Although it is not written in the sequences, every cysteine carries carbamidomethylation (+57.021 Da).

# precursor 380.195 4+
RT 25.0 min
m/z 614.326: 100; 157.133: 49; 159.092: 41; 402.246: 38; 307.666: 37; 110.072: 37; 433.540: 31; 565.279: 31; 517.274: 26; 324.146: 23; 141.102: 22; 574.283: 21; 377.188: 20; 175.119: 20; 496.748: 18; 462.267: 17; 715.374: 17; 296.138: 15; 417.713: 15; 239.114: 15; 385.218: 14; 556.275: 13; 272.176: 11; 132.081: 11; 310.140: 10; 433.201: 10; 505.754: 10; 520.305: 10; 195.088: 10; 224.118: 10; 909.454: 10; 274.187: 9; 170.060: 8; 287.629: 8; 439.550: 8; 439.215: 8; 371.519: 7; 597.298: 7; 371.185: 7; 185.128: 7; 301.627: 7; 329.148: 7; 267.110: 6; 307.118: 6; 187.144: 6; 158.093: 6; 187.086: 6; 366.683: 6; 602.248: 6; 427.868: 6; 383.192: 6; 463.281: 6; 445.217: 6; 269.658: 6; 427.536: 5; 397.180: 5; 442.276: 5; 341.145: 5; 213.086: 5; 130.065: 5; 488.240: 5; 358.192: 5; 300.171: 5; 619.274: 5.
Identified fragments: 614.326 -> y5, 157.133 -> a2, 159.092 -> imm(W), 402.246 -> y3, 307.666 -> y5 2+, 110.072 -> imm(H), 565.279 -> y10-H2O 2+, 517.274 -> y4, 324.146 -> internal WH, 574.283 -> y10 2+, 175.119 -> y1, 496.748 -> y9-H2O 2+, 715.374 -> y6, 417.713 -> y7-H2O 2+, 239.114 -> internal HT, 385.218 -> y3-NH3, 272.176 -> internal LW-CO, 505.754 -> y9 2+, 195.088 -> internal GH, 909.454 -> y8, 274.187 -> y2, 597.298 -> y5-NH3, 185.128 -> b2, 158.093 -> y1-NH3, 383.192 -> y10 3+, 445.217 -> y11 3+, 397.180 -> internal TGHT, 341.145 -> internal PDQ, 213.086 -> internal PD, 358.192 -> y6 2+, 300.171 -> internal LW
What it could be:
1. ALWHTGHTPDQVR: 99%
Modifications: none | Molecular formula: C67H100N22O19 | Calculated monoisotopic mass: 1516.7535 Da | Intensity explained: 66% | Protein: Thrombospondin-3 (THBS3, P49746) | Protein positions: 848-860 | Observed mass: 1516.751 Da | Order taken from the database: A1-L2, G6-H7

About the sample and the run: This one is from Homo sapiens. For these spectra the fragmentation method was HCD.